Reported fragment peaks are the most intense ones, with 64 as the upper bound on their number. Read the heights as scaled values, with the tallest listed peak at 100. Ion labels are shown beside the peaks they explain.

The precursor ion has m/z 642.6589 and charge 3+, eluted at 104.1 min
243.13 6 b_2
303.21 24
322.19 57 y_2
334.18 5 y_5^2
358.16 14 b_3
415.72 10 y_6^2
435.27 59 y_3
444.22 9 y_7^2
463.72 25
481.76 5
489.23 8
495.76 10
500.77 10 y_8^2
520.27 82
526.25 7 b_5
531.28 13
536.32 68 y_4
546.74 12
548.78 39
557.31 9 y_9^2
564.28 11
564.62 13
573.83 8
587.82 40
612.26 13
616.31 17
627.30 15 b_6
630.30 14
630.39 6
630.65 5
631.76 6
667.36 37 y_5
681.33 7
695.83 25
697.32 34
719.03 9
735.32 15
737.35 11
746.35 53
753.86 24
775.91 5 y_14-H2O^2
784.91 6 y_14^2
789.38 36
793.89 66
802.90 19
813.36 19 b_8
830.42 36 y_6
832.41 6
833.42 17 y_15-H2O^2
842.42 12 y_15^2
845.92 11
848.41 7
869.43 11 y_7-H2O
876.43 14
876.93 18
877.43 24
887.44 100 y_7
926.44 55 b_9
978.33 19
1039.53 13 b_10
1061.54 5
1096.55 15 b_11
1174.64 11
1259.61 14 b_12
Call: LEDPATGELLGYMTIFR
Estimated confidence: near certain, 99%
Modified residues: none
Chemical formula: C87H136N20O27S
Mass error: -2.9 ppm
Backbone bonds with an ion: 12 of 16
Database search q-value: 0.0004

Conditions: The protease used was trypsin. Note that the data were acquired on LTQ Orbitrap Velos with CID fragmentation.